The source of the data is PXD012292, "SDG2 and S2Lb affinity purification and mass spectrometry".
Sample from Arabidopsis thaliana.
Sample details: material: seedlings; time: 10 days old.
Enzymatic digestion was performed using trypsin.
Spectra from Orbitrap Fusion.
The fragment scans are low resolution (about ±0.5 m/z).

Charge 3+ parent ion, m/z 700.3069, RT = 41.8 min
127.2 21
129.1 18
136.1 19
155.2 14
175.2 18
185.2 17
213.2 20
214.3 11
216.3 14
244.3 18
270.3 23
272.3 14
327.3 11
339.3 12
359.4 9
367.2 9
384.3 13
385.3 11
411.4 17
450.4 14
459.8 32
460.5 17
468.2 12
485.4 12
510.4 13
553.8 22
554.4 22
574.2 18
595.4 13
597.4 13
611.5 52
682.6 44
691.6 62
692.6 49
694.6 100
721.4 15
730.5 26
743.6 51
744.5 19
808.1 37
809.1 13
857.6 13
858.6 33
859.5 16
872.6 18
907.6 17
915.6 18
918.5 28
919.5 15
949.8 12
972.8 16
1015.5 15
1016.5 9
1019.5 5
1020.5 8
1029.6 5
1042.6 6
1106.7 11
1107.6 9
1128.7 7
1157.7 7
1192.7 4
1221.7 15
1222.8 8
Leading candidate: GPDNTETYN[Deamidated]STPHGTGFFR, probability 0.95
Mods: deamidation on N9; Formula: C91H127N25O33; Theoretical neutral mass: 2097.9028 Da; Mass error: -1.9 ppm; Bond coverage: 11 of 18; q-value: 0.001; Measured neutral mass: 2097.899 Da; Order not fixed by the main ion series: G1-P2, T7-Y8, H13-F18
Annotation:
- 127.2: a2
- 136.1: imm Y
- 155.2: b2
- 175.2: y1
- 270.3: b3
- 367.2: b4-NH3
- 384.3: b4
- 411.4: y7^2
- 459.8: y8^2
- 468.2: b5-NH3
- 485.4: b5
- 510.4: y9^2
- 553.8: y10^2
- 611.5: y11^2
- 694.6: precursor-H2O^3
- 743.6: y13^2
- 808.1: y14^2
- 858.6: y15^2
- 915.6: y16^2
- 918.5: y8
- 919.5: y8 13C
- 1019.5: y9
- 1106.7: y10
- 1107.6: y10 13C
- 1221.7: y11
- 1222.8: y11 13C